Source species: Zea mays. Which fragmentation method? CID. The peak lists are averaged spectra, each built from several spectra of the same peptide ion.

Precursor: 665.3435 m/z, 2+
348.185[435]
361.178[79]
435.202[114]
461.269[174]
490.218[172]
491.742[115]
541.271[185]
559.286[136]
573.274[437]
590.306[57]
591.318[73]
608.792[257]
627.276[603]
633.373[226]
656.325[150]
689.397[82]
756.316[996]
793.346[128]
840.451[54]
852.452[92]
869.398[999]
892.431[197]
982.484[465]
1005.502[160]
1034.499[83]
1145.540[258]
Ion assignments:
y3 361.178
y4 490.218
y5 627.276
y6 756.316
y7 869.398
y7++ 435.202
y8 982.484
y8++ 491.742
y9 1145.540
y9++ 573.274
y10++ 608.792
b3 348.185
b4 461.269
b7 840.451
precursor-H2O++ 656.325
Best candidate: LAYLIEHEADR, almost certain
Chemical formula: C59H92N16O19
Cleavages seen: 8 of 10
Order not fixed by the main ion series: A9-R11